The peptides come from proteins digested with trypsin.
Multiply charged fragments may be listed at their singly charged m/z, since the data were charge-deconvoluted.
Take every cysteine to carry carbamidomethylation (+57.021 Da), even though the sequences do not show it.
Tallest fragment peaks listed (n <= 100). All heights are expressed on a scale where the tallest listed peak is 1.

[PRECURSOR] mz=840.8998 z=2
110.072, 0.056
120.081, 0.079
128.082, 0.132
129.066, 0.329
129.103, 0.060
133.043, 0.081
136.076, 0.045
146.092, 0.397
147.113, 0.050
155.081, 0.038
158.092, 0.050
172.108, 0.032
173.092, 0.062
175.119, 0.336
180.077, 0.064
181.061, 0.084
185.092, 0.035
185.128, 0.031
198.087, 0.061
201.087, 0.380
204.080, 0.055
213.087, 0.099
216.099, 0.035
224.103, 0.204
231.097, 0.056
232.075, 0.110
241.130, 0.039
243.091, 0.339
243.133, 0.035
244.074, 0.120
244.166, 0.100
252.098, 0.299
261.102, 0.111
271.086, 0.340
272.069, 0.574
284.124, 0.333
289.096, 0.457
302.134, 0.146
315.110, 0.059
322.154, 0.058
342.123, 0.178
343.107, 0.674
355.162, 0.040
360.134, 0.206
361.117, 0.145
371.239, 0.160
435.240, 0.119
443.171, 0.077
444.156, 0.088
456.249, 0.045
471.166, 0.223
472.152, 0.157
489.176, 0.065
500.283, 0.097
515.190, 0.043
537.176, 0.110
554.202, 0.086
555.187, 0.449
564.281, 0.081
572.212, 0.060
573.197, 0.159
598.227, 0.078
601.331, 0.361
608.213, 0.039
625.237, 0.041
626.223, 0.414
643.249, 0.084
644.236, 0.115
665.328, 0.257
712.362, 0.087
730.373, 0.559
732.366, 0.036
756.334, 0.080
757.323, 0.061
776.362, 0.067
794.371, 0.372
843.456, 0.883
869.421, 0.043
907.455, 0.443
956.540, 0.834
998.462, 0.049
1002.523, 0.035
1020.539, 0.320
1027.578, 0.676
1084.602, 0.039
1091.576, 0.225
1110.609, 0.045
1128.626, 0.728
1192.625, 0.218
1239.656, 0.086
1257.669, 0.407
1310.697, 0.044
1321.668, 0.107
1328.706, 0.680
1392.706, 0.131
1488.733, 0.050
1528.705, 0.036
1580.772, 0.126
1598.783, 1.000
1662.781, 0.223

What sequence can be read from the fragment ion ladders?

The precursor is at m/z 840.8998, its charge is 2+, and its neutral mass is 1679.785 Da.

y-ion ladder, read starting at the C-terminus, from H2O plus a proton (19.018):
y1 175.119: +156.101 = R
y2 322.154: +147.035 = M(+15.99)
y3 435.240: +113.086 = L/I
y4 564.281: +129.041 = E
y5 665.328: +101.047 = T
y6 794.371: +129.043 = E
y7 907.455: +113.084 = L/I
y8 1020.539: +113.084 = L/I
y9 1091.576: +71.037 = A
y10 1192.625: +101.049 = T
y11 1321.668: +129.043 = E
y12 1392.706: +71.038 = A
Spacing between the final y ion and MH+: 288.09 = tentatively C(+57.02) + Q, order unknown

b series, N-terminal end first, starting from the mass of a proton (1.007):
b2 289.096: +288.089 = tentatively C(+57.02) + Q, order unknown
b3 360.134: +71.038 = A
b4 489.176: +129.042 = E

So far the sequence reads <288.089>AETALLETELM[Oxidation]R, with masses in place of the unread parts. Any L could be I.

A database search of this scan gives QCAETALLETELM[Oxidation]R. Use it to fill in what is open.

288.089 = QC[Carbamidomethyl] (calculated 288.089)
The peptide's calculated mass is 1679.786 Da.

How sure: 0.99
Matched peaks:
133.043: imm(C(cam))
158.092: y1-NH3
175.119: y1
261.102: a2
271.086: b2-H2O
272.069: b2-NH3
284.124: internal AET-H2O
289.096: b2
302.134: internal AET
322.154: y2
342.123: b3-H2O
343.107: b3-NH3
360.134: b3
361.117: internal CAE
371.239: y3-CH4SO
435.240: y3
471.166: b4-H2O
472.152: b4-NH3
489.176: b4
500.283: y4-CH4SO
564.281: y4
572.212: b5-H2O
573.197: b5-NH3
601.331: y5-CH4SO
643.249: b6-H2O
644.236: b6-NH3
665.328: y5
730.373: y6-CH4SO
756.334: b7-H2O
757.323: b7-NH3
776.362: y6-H2O
794.371: y6
843.456: y7-CH4SO
869.421: b8-H2O
907.455: y7
956.540: y8-CH4SO
998.462: b9-H2O
1002.523: y8-H2O
1020.539: y8
1027.578: y9-CH4SO
1091.576: y9
1128.626: y10-CH4SO
1192.625: y10
1257.669: y11-CH4SO
1321.668: y11
1328.706: y12-CH4SO
1392.706: y12
1488.733: y13-CH4SO